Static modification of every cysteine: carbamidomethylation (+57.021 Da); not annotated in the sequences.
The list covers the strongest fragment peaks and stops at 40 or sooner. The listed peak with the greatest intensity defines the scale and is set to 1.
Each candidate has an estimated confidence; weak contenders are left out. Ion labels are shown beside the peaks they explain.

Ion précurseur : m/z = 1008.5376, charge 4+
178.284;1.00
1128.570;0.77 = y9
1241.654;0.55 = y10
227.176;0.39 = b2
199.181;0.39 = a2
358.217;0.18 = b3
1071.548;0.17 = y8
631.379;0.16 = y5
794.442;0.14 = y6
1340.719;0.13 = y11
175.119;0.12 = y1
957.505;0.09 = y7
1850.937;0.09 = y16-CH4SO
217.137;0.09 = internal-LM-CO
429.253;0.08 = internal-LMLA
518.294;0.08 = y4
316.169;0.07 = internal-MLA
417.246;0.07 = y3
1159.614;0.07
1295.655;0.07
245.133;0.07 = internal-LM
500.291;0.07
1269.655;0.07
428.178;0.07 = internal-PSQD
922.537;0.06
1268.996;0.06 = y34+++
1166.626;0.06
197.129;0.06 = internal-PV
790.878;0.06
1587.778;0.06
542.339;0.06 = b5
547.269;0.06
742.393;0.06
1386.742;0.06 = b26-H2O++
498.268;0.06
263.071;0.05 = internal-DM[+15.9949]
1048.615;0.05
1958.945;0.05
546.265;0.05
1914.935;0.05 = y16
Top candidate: LLMLAAQNILNPKDGKPVVTPSQDM[+15.9949]VLGNYYLTLER - 0.45 or ILMLAAQNILNPKDGKPVVTPSQDM[+15.9949]VLGNYYLTLER - 0.45
Neutral mass: 4030.121 Da

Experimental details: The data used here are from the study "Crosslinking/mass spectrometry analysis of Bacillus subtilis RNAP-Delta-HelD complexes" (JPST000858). Digestion was done with trypsin. The instrument was Orbitrap Fusion Lumos.